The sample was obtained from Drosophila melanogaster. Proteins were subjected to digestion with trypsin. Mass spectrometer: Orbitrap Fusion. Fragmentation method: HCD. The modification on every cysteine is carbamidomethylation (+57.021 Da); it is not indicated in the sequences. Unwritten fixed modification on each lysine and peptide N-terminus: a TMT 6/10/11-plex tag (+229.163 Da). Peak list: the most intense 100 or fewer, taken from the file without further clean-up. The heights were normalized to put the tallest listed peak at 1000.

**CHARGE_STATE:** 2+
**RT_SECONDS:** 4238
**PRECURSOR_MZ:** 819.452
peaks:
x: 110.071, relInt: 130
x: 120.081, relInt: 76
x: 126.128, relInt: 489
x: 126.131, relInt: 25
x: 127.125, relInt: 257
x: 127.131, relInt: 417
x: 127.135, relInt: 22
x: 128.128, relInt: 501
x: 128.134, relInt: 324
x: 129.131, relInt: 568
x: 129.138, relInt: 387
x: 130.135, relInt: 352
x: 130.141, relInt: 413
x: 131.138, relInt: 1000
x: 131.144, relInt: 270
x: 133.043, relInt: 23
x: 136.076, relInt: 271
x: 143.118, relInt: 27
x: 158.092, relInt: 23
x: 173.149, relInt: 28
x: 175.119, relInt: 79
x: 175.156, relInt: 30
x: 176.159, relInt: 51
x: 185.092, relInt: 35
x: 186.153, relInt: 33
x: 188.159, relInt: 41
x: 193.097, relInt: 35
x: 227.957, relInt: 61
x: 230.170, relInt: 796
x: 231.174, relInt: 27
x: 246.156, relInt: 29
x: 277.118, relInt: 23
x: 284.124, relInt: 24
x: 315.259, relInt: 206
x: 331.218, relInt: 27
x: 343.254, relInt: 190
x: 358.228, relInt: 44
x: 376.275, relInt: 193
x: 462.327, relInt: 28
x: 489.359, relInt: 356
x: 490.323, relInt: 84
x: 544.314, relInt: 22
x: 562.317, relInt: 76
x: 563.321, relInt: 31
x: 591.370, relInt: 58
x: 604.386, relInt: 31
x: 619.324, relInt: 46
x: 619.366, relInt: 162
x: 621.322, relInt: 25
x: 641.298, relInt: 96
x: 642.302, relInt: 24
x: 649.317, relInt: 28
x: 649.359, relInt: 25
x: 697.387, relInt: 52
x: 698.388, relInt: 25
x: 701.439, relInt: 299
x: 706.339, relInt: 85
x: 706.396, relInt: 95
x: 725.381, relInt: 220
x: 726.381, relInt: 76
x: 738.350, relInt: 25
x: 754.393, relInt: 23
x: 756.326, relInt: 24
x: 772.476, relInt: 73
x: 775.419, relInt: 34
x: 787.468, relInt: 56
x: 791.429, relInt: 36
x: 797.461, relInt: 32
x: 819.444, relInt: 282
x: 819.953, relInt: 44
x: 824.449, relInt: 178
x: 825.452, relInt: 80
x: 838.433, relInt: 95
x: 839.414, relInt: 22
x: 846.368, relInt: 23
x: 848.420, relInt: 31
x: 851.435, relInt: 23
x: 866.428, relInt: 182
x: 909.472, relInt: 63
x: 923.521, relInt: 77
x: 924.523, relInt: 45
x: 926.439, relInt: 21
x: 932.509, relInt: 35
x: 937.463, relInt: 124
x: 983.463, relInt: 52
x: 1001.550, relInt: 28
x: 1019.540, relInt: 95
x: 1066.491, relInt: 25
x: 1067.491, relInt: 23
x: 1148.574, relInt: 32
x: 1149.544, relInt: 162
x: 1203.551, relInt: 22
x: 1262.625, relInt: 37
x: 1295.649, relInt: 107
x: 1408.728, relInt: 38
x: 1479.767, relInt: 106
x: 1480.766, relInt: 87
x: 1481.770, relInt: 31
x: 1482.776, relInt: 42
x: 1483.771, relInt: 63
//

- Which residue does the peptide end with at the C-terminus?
  Lysine (K).

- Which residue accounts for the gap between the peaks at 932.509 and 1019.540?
  Measured gap 87.031 versus residue mass 87.032: a match to serine (S).

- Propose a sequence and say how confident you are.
  IFESCAPDLK
Match confidence: 99%

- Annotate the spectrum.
  reporter: 131.138
whole tag: 230.170
reporter: 129.131
reporter: 128.128
reporter: 126.128
reporter: 127.131
reporter: 130.141
reporter: 129.138
y2: 489.359
reporter: 130.135
reporter: 128.134
y4: 701.439
reporter: 131.144
reporter: 127.125
a1: 315.259
y1: 376.275
b1: 343.254
b5: 866.428
b3: 619.366
b8: 1149.544
b6: 937.463
y9: 1295.649
b4: 706.396
a5: 838.433
y7: 1019.540
b2: 490.323
Imm-F: 120.081
y5: 772.476
a6: 909.472
a3: 591.370
b9: 1262.625
y6: 932.509
y8: 1148.574
b5-H2O: 848.420
y3: 604.386
a2: 462.327
whole tag isotope: 231.174
reporter: 126.131
int APD: 284.124
Imm-C(cam): 133.043
reporter: 127.135

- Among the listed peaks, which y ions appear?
  y1, y2, y3, y4, y5, y6, y7, y8 and y9.

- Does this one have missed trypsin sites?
  No site was missed.

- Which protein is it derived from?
  AaRS-interacting multifunctional protein 1 (AIMP1, A1Z7K8), residues 281 to 290.

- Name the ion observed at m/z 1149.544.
  It is b8 at m/z 1149.544: the first 8 residues (IFESCAPD), charge 1+.